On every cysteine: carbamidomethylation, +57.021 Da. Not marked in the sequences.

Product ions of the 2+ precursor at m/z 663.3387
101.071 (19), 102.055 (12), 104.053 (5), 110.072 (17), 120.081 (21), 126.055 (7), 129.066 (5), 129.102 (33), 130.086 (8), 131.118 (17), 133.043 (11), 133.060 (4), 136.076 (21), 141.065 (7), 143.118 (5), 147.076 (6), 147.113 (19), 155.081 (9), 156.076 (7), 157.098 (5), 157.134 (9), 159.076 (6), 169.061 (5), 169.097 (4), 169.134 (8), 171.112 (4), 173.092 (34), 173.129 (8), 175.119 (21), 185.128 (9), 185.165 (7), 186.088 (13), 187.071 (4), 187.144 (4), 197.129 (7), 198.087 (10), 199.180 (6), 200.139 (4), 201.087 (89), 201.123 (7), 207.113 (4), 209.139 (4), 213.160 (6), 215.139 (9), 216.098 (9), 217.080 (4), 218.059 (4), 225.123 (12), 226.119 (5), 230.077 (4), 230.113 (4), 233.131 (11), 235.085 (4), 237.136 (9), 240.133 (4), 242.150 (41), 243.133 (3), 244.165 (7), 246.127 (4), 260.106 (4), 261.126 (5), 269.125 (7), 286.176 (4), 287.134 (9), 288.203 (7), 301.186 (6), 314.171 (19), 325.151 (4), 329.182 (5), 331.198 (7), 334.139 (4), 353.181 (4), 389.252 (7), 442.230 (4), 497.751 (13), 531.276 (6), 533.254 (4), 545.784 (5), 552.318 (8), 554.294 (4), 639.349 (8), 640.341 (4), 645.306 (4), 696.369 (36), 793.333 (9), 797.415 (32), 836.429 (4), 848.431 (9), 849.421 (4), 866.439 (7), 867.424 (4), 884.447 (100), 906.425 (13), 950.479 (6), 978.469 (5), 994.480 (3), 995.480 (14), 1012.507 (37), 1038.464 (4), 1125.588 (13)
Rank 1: AELQSTGSYTLR
Probability: 0.99
Mods: none
Monoisotopic mass: 1324.6623 Da
Error: +0.4 ppm
Backbone bonds with an ion: 10 of 11
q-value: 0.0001
From protein: glycine--tRNA ligase (GL50803_009011, A8BLK0)
Location: 417-428
Peak identities:
101.07 imm Q
102.06 imm E
136.08 imm Y
141.07 internal TG-H2O
159.08 internal TG
173.09 a2+
175.12 y1+
187.14 internal TL-CO
197.13 internal TL-H2O
198.09 internal QS-H2O
201.09 b2+
215.14 internal TL
216.10 internal QS
225.12 internal EL-H2O
242.15 internal LQ
243.13 internal EL
286.18 a3+
288.20 y2+
314.17 b3+
329.18 internal LQS
389.25 y3+
442.23 b4+
497.75 y9-H2O++
552.32 y4+
554.29 y10-H2O++
639.35 y5+
696.37 y6+
797.42 y7+
866.44 y8-H2O+
867.42 y8-NH3+
884.45 y8+
995.48 y9-NH3+
1012.51 y9+
1125.59 y10+

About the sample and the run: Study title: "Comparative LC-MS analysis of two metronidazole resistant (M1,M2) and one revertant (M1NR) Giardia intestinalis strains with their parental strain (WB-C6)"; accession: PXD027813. Biological source: Giardia lamblia ATCC 50803. The sample: material: trophozoite cells; medium: TYI-S-33; strain: WB-C6; genotype: parental, metronidazole sensitive. Digested with trypsin. Precursors were fragmented using HCD; instrument: Q Exactive Plus.